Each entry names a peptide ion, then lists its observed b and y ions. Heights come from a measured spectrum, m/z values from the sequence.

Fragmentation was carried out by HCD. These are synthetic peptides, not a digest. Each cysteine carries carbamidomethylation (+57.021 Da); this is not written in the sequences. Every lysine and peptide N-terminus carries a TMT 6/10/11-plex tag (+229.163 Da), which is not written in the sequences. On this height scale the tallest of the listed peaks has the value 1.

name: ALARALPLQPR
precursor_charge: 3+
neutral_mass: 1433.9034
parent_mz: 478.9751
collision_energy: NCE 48
mass_to_charge: [175.119, 257.161, 272.172, 301.207, 305.687, 321.218, 356.737, 400.230, 413.279, 414.291, 461.805, 485.328, 511.317, 513.314, 518.347, 582.377, 610.367, 641.430, 712.467, 723.451, 794.488, 825.551]
height: [0.78, 0.06, 0.55, 0.86, 0.04, 0.76, 0.44, 0.12, 0.56, 1.00, 0.13, 0.56, 0.04, 0.32, 0.05, 0.02, 0.77, 0.12, 0.03, 0.11, 0.17, 0.04]
ann: ["y1", "y4++", "y2", "b1", "y5++", "b4++", "b5++", "y3", "b6++", "b2", "b7++", "b3", "y9++", "y4", "b8++", "b9++", "y5", "b4", "b5", "y6", "y7", "b6"]

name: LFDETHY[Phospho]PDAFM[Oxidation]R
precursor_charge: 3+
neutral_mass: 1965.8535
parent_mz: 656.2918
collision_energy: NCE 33
mass_to_charge: [175.119, 343.254, 469.223, 486.753, 490.323, 540.260, 566.718, 605.350, 608.268, 617.242, 655.287, 681.763, 714.308, 734.392, 749.826, 752.340, 823.360, 835.440, 896.878, 972.499, 995.369, 1215.528]
height: [0.16, 0.08, 0.02, 0.76, 0.06, 0.16, 0.14, 0.35, 1.00, 0.10, 0.04, 0.04, 0.23, 0.30, 0.13, 0.63, 0.05, 0.61, 0.03, 0.05, 0.11, 0.03]
ann: ["y1", "b1", "y3", "b6++", "b2", "y4", "y8++", "b3", "b7++", "y9++", "y5", "y10++", "b9++", "b4", "b10++", "y6", "b11++", "b5", "b12++", "b6", "y7", "b7"]

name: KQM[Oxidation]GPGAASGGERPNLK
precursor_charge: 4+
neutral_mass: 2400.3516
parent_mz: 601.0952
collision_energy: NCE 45
mass_to_charge: [294.218, 350.731, 358.247, 376.276, 428.782, 431.765, 460.275, 489.360, 493.303, 521.814, 537.312, 550.325, 572.831, 587.428, 593.841, 603.403, 608.350, 629.359, 651.866, 664.878, 680.376, 693.389, 700.456, 708.887, 715.487, 741.915, 770.426, 773.408, 856.557, 1013.549, 1099.642, 1186.674, 1257.711, 1328.748, 1385.770, 1482.823, 1539.844]
height: [0.31, 0.09, 0.42, 0.62, 0.29, 0.04, 0.06, 0.33, 0.02, 0.03, 0.14, 0.16, 0.10, 0.17, 0.15, 0.28, 0.06, 0.19, 0.01, 0.14, 0.03, 0.19, 1.00, 0.03, 0.09, 0.44, 0.29, 0.01, 0.06, 0.32, 0.07, 0.08, 0.08, 0.09, 0.08, 0.04, 0.06]
ann: ["b1++", "y4++", "b2++", "y1", "y5++", "b3++", "b4++", "y2", "y6++", "y7++", "b6++", "y8++", "b7++", "b1", "y9++", "y3", "b8++", "y10++", "b9++", "y11++", "b10++", "y12++", "y4", "b11++", "b2", "y13++", "y14++", "b12++", "y5", "b16++", "y8", "y9", "y10", "y11", "y12", "y13", "y14"]

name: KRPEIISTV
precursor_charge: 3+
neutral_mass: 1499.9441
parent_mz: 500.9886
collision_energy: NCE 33
mass_to_charge: [118.086, 219.134, 306.166, 372.268, 485.316, 541.858, 598.400, 641.916, 692.440]
height: [0.29, 0.35, 0.04, 0.03, 0.20, 0.27, 0.56, 1.00, 0.72]
ann: ["y1", "y2", "y3", "b2++", "b4++", "b5++", "b6++", "b7++", "b8++"]

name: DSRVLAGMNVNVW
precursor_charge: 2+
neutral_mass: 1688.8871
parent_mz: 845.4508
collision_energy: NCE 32
mass_to_charge: [205.097, 304.166, 345.197, 436.264, 464.774, 530.295, 587.316, 588.330, 636.850, 693.872, 743.406, 800.483, 871.520, 928.541, 1059.582, 1173.625, 1272.693, 1345.704, 1386.736]
height: [0.07, 0.04, 0.09, 0.02, 0.01, 0.02, 0.19, 0.01, 0.19, 1.00, 0.33, 0.02, 0.02, 0.01, 0.01, 0.02, 0.02, 0.02, 0.03]
ann: ["y1", "y2", "b1", "b6++", "b7++", "b8++", "b9++", "b3", "b10++", "b11++", "b12++", "b5", "b6", "b7", "b8", "b9", "b10", "y12", "b11"]

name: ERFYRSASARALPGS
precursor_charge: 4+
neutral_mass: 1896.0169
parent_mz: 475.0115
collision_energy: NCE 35
mass_to_charge: [106.050, 258.161, 260.124, 327.854, 356.864, 359.213, 373.208, 409.554, 485.267, 491.277, 508.946, 513.611, 546.641, 578.992, 597.999, 618.328, 691.862, 758.416]
height: [0.78, 0.39, 1.00, 0.37, 0.07, 0.27, 0.12, 0.07, 0.56, 0.12, 0.34, 0.20, 0.49, 0.15, 1.00, 0.10, 0.12, 0.10]
ann: ["y1", "b2++", "y3", "b5+++", "b6+++", "b1", "y4", "b8+++", "b10+++", "b5++", "b11+++", "y14+++", "b12+++", "b13+++", "b14+++", "y12++", "y13++", "y8"]

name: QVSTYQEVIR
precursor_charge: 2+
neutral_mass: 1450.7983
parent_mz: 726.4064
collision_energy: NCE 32
mass_to_charge: [175.119, 288.203, 358.229, 387.271, 457.297, 516.314, 544.329, 644.373, 645.377, 807.436, 808.440, 908.484, 936.499, 995.516, 1065.541, 1094.584, 1164.610, 1277.694]
height: [0.91, 0.26, 1.00, 0.41, 0.45, 0.06, 0.27, 0.12, 0.42, 0.15, 0.44, 0.24, 0.34, 0.76, 0.83, 0.87, 0.44, 0.34]
ann: ["y1", "y2", "b1", "y3", "b2", "y4", "b3", "y5", "b4", "y6", "b5", "y7", "b6", "y8", "b7", "y9", "b8", "b9"]

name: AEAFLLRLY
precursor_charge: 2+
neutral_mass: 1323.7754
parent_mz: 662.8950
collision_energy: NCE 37
mass_to_charge: [182.081, 295.165, 301.207, 430.250, 451.266, 501.287, 515.816, 564.350, 572.358, 648.355, 677.434, 761.440, 824.503, 874.524, 895.540, 1024.583]
height: [0.09, 0.12, 0.16, 0.23, 0.09, 0.30, 0.72, 0.06, 0.08, 0.87, 0.07, 1.00, 0.15, 0.34, 0.44, 0.30]
ann: ["y1", "y2", "b1", "b2", "y3", "b3", "b7++", "y4", "b8++", "b4", "y5", "b5", "y6", "b6", "y7", "y8"]

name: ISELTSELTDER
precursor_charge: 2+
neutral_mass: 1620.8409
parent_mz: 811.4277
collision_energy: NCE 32
mass_to_charge: [175.119, 304.162, 343.254, 419.188, 430.286, 520.236, 559.329, 633.320, 672.413, 762.363, 773.461, 849.395, 860.493, 950.443, 989.535, 1063.527, 1102.619, 1192.569, 1203.667, 1279.601, 1318.694]
height: [0.21, 1.00, 0.28, 0.02, 0.07, 0.02, 0.14, 0.08, 0.12, 0.03, 0.10, 0.04, 0.05, 0.07, 0.17, 0.08, 0.08, 0.04, 0.03, 0.24, 0.38]
ann: ["y1", "y2", "b1", "y3", "b2", "y4", "b3", "y5", "b4", "y6", "b5", "y7", "b6", "y8", "b7", "y9", "b8", "y10", "b9", "y11", "b10"]

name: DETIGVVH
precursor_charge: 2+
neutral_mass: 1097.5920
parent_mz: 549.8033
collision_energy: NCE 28
mass_to_charge: [156.077, 255.145, 345.197, 354.214, 411.235, 474.240, 575.287, 688.371, 745.393, 844.461, 943.530]
height: [1.00, 0.25, 0.03, 0.01, 0.03, 0.03, 0.08, 0.08, 0.36, 0.53, 0.41]
ann: ["y1", "y2", "b1", "y3", "y4", "b2", "b3", "b4", "b5", "b6", "b7"]